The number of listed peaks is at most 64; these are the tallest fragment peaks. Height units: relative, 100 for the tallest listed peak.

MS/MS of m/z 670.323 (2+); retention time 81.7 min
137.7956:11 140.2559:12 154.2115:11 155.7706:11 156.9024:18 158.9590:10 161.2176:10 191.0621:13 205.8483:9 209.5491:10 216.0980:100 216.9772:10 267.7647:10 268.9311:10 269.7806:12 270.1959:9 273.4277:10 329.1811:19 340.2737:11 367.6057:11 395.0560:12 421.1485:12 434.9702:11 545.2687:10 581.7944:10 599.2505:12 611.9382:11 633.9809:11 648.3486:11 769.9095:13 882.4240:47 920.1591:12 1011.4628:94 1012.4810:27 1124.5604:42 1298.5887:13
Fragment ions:
y7: 882.42
y8 +E: 1011.46
y9 +I: 1124.56
b2 +TN: 216.10
b3 +I: 329.18
Rank 1: TNIESKESFGK(succ)
Match probability: 0.20
Runners-up: TNIESK(succ)ESFGK (prob. 0.20)
The peaks do not settle the modification site.
Observed mass: 1338.631 Da

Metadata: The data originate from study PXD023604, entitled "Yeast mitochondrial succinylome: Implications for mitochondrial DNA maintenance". The sample material stems from Saccharomyces cerevisiae. The protease here was trypsin. Spectra from LTQ Orbitrap Elite, fragmentation method HCD.